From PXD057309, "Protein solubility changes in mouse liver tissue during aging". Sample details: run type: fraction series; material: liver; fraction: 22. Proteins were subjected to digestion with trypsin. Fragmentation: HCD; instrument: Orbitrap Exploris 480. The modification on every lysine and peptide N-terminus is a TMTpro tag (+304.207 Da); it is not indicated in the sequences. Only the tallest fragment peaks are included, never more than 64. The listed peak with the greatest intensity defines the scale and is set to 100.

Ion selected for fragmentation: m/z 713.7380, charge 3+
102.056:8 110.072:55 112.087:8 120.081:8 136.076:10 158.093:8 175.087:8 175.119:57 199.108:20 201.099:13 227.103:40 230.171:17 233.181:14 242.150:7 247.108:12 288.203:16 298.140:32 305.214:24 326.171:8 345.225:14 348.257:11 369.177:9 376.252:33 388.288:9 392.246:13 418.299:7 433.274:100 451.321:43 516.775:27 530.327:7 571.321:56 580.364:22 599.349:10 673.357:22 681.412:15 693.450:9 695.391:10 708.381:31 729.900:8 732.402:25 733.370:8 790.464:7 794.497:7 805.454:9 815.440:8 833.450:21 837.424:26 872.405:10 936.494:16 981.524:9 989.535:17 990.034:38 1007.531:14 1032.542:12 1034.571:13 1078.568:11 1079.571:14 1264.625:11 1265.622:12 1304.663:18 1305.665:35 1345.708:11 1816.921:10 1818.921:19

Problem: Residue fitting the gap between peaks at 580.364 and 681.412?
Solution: Peak-to-peak difference 101.048; matches threonine (T), residue mass 101.048.

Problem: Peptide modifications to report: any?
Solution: None to report.

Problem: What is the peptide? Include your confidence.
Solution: QAQREDALELTEK
Estimated confidence: confident, 99%

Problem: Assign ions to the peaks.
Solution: 102.056 imm(E) | 112.087 imm(R-NH3) | 305.214 cleaved tag | 433.274 b1+ | 451.321 y1+ | 516.775 b6++ | 580.364 y2+ | 673.357 b9++ | 681.412 y3+ | 729.900 b10++ | 794.497 y4+ | 1032.542 b6+ | 1345.708 b9+

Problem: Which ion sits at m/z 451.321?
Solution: m/z 451.321 = y1+; the last residue (K), charge 1+.

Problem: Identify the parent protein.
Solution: Nucleolar protein 14 (Nop14, Q8R3N1), residues 206 to 218.

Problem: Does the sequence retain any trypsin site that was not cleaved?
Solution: 1, C-terminal to R4.